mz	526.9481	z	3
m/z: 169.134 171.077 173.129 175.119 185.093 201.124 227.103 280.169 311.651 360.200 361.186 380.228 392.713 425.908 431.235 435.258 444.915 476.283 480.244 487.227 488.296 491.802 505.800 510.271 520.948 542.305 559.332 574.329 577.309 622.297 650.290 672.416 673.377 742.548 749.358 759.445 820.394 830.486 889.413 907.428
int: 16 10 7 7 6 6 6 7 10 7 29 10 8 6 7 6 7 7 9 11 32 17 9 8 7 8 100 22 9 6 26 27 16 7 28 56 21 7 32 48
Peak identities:
173.129	internal-SL-CO
201.124	internal-SL
280.169	y_5(2+)
380.228	y_7(2+)
487.227	b_4
488.296	y_4
520.948	parent-H2O(3+)
542.305	y_5-NH3
559.332	y_5
622.297	a_5
650.290	b_5
672.416	y_6
673.377	y_12-H2O(2+)
749.358	b_6
759.445	y_7
820.394	b_7
830.486	y_8
889.413	b_8-H2O
907.428	b_8
Best hit: TNDRYVASLAARNK, 99%
Mods: none | Precursor mass error: -3.1 ppm | Bonds covered: 7 of 13 | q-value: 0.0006 | Protein: Interleukin-6 receptor subunit beta (Il6st, Q00560) | Location: 390-403 | Species: Mus musculus

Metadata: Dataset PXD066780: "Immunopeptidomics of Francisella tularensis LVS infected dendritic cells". A protease was not used on the sample before the peptides were measured. The experiment used Q Exactive as its mass spectrometer.